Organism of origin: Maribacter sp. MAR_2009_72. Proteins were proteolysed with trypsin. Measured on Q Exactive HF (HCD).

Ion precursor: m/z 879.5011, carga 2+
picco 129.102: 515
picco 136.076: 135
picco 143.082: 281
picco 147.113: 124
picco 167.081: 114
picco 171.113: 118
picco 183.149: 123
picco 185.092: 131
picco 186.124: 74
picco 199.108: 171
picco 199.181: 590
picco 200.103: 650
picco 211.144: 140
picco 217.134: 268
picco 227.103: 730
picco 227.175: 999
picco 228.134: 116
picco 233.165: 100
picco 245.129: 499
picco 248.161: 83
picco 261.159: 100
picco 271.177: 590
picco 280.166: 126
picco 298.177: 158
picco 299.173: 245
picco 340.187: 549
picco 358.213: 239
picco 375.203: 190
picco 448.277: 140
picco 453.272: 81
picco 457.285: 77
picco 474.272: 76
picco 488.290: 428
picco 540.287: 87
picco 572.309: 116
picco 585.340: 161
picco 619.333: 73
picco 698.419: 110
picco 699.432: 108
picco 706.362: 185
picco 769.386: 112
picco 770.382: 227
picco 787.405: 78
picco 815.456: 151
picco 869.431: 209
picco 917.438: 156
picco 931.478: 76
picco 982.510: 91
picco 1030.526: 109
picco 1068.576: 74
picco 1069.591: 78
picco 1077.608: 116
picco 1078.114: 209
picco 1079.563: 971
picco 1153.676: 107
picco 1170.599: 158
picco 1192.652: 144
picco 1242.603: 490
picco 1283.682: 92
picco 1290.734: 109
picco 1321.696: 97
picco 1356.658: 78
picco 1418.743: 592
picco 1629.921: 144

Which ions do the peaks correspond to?
147.113 y1
488.290 y4
619.333 y5
706.362 y6
869.431 y7
982.510 y8
1079.563 y9
540.287 y9^2+
1192.652 y10
1321.696 y11
1418.743 y12
227.175 b2
129.102 y1-H2O
199.181 a2
340.187 int IPE
453.272 int LIPE
136.076 Imm-Y

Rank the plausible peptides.
  ILIPELPLYSMPMLK	0.99
Probably mixed in: AAGVPFIVDNTVATPSLLNPIEHGANLVIHSLTK/4 at m/z 877.98, with b2 143.082, b3 200.103, y2 248.161, b4 299.173, y4 448.277, y6 698.419